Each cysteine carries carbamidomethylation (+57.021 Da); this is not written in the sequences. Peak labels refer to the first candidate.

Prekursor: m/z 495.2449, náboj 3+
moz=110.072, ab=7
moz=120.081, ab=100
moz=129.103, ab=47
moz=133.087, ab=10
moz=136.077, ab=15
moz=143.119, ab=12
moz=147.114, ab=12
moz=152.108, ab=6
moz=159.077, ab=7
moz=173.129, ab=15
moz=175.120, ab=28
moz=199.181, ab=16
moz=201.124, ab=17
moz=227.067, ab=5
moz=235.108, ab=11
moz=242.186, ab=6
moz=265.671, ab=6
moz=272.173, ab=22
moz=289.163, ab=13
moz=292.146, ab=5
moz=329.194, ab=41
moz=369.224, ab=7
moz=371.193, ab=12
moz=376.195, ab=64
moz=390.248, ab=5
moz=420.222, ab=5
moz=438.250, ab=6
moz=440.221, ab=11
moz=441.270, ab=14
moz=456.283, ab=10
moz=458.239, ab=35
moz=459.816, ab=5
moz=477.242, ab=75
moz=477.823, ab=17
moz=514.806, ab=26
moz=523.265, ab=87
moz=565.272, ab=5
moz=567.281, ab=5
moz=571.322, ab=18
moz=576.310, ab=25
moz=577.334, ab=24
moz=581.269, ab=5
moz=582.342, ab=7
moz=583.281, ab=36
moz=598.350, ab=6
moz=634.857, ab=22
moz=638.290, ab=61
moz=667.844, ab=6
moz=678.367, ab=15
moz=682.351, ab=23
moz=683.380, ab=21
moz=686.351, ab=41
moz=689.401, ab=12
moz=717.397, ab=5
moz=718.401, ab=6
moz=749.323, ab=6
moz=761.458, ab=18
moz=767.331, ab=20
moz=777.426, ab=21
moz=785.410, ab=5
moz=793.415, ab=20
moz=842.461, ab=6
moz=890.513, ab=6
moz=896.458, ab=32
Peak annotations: 175.120 = y1 +R, 289.163 = y2 +N, 376.195 = y3 +S, 523.265 = y4 +F, 638.290 = y5 +D, 767.331 = y6 +E, 242.186 = b2 +LK, 456.283 = b4 +DV, 717.397 = b6 +FN, 749.323 = y6-H2O, 689.401 = a6, 120.081 = immonium F
Candidate: LKDVFNEDFSNR, confident
PTMs: none | Molecular formula: C65H98N18O22 | Monoisotopic mass: 1482.7103 Da | Cleavages seen: 8 of 11 | Protein: Sentrin-specific protease 5 (SENP5, Q96HI0) | Measured neutral mass: 1482.713 Da | Order not fixed by the main ion series: L1-K2, D3-V4, F5-N6

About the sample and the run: Material from Homo sapiens was analysed. Enzyme used for proteolysis: trypsin. Note that fragmentation was by HCD.